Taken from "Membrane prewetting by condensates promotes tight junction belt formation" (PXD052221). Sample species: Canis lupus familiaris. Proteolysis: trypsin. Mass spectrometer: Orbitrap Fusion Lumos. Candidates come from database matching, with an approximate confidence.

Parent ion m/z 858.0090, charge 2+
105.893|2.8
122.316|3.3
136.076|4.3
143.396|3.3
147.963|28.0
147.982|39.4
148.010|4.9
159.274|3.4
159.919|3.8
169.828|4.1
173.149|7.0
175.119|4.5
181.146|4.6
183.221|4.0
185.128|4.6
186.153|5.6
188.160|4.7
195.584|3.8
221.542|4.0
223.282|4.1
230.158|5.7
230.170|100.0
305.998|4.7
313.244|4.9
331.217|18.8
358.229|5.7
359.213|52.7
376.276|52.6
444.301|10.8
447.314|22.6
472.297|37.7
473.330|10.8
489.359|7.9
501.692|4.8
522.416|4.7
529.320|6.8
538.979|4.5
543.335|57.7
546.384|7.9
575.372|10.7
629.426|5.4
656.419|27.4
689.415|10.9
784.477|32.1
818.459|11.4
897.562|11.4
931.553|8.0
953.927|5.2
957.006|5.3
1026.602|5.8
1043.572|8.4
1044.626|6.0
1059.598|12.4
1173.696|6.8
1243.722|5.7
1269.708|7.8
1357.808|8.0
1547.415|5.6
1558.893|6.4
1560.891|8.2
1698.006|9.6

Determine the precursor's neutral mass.
That works out to 1714.003 Da: (m/z − 1.00728) × 2.

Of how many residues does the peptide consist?
A total of 11 residues.

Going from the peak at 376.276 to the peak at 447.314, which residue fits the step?
With a residue mass of 71.037, alanine (A) matches the gap of 71.038.

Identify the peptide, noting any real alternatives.
[+229.1629]-ELAIQIENQAK[+229.1629], very strong

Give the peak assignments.
  185.128 internal LA
  230.170 whole tag
  331.217 a1+
  359.213 b1+
  376.276 y1+
  444.301 a2+
  447.314 y2+
  472.297 b2+
  543.335 b3+
  575.372 y3+
  656.419 b4+
  689.415 y4+
  784.477 b5+
  818.459 y5+
  897.562 b6+
  1026.602 b7+
  1059.598 y7+
  1243.722 y9+

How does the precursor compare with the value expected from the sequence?
The error is +0.2 ppm relative to the theoretical m/z of 858.0088.

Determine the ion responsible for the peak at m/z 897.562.
m/z 897.562 represents b6+, namely the first 6 residues (ELAIQI), charge 1+.

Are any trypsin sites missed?
No.

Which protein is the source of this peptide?
RNA helicase (DDX59, A0A8C0S3Z6), residues 283 to 293.